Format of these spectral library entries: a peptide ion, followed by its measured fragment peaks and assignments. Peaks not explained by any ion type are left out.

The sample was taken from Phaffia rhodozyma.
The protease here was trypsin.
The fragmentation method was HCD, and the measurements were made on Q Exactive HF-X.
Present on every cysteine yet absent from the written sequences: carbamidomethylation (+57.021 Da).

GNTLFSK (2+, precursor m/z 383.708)
120.081 100 Imm-F
129.102 45 y1-H2O
130.086 21 y1-NH3
147.113 43 y1
155.045 20 b2-NH3
172.072 30 b2
216.134 13 y2-H2O
234.145 63 y2
255.108 14 b3-H2O
273.119 7 b3
346.192 17 y6-H2O++
346.686 9 y6-NH3++
381.213 84 y3
494.296 25 y4
595.344 30 y5
ID confidence: very strong, 99%

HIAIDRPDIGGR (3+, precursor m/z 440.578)
110.072 61 Imm-H
157.134 8 internal-IA-CO
158.092 6 y1-NH3
175.119 14 y1
185.128 4 internal-IA
223.155 61 a2
251.150 20 b2
289.161 5 y3
385.716 19 y7++
402.246 26 y4
456.258 4 internal-AIDR
499.771 6 y9++
517.268 3 y5
535.291 100 y10++
591.833 45 y11++
614.324 11 y6
868.427 4 y8-NH3
ID confidence: very strong, 99%

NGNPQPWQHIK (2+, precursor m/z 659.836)
110.071 4 Imm-H
129.102 8 y1-H2O
130.086 6 y1-NH3
147.113 12 y1
154.061 5 b2-H2O
155.045 5 b2-NH3
172.072 39 b2
198.123 9 internal-PQ-CO
226.118 57 internal-PQ
251.150 5 internal-HI
258.120 9 a3
260.196 5 y2
268.103 6 b3-H2O
269.087 16 b3-NH3
286.114 33 b3
383.166 5 b4
397.255 15 y3
404.727 6 y6++
412.197 6 internal-QPW
460.243 5 y7-NH3++
494.199 6 b5-NH3
517.282 22 y8++
525.314 6 y4
549.257 11 internal-PWQH
662.341 14 internal-PWQHI
711.391 5 y5
774.369 10 internal-PQPWQH
808.446 100 y6
919.477 7 y7-NH3
1033.558 51 y8
ID confidence: very strong, 99%